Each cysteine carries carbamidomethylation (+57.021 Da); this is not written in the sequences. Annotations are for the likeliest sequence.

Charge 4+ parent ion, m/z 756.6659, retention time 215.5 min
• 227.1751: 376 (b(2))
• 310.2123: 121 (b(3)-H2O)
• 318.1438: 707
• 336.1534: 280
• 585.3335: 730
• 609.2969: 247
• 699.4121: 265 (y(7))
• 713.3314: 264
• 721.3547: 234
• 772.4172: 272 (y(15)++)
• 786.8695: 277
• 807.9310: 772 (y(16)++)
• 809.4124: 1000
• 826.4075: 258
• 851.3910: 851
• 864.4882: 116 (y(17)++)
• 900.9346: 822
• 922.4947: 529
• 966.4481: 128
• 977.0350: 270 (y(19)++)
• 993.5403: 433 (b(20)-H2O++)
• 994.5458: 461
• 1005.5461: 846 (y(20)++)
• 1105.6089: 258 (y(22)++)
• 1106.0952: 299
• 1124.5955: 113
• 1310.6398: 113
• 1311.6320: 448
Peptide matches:
1. ILTLCGGVSLGPQIASLEHGAHIIVGTPGR [90%]
Mods: only the fixed ones
Molecular formula: C133H223N39O39S
Theoretical neutral mass: 3022.6386 Da
Precursor mass error: -1.4 ppm
Protein: ATP-dependent RNA helicase, specific for 23S rRNA (dbpA, Q88D75)
Location: 106-135
Protein's organism: Pseudomonas putida
Measured neutral mass: 3022.634 Da
Residues the ladder does not order: T3-V8, S9-L10, P12-Q13, S16-I23, I24-R30

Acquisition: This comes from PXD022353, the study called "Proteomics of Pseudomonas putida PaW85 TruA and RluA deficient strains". The origin of the sample is Pseudomonas putida KT2440. Sample details: strain: PaW85 (KT2440 isogenic); material: whole cells; genotype: wild type; medium: M9 glucose + casamino acids; time: mid-log phase. Cleavage enzyme: trypsin. Acquisition was done on LTQ Orbitrap XL.